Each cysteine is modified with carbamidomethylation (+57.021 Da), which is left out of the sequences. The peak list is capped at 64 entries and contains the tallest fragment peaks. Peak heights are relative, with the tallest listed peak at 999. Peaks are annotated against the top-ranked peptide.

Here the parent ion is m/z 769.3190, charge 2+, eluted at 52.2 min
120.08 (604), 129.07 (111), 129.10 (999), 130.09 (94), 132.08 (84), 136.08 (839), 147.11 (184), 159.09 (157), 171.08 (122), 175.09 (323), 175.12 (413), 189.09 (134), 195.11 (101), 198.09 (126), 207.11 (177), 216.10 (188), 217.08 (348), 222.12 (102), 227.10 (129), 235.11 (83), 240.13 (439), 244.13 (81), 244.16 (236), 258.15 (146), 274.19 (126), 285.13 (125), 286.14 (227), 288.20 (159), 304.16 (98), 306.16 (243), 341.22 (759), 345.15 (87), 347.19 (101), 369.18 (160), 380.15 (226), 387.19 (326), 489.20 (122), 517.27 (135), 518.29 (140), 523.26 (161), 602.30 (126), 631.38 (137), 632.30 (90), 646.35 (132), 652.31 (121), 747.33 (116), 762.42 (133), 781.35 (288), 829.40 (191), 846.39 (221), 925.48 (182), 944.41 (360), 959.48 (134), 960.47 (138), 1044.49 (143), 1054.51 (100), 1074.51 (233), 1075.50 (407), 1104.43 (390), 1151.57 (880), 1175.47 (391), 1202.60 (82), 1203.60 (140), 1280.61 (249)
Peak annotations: Imm-F 120.08, b2 129.07, Imm-Y 136.08, y1 175.12, b3-H2O 198.09, b3 216.10, b4-H2O 345.15, y4 523.26, y5 652.31, y6 781.35, y7 944.41, y8 1104.43, y9 1175.47
Assignment: GASFACYEEFNSR (confidence 0.99)
Formula: C66H92N18O23S
Calculated mass: 1536.6303 Da
Matched intensity: 28%
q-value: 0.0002
Protein: Disintegrin and metalloproteinase domain-containing protein 5 (Adam5, Q3TTE0)
Protein positions: 509-521
Organism: Mus musculus
Measured neutral mass: 1536.623 Da

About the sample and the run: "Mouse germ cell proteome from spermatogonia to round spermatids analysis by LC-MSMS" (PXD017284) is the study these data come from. Organism: Mus musculus. Sample conditions: material: male germ cells; time: round spermatids; fraction: fraction 1. Digested with trypsin. MS instrument: Q Exactive HF | fragmentation: HCD.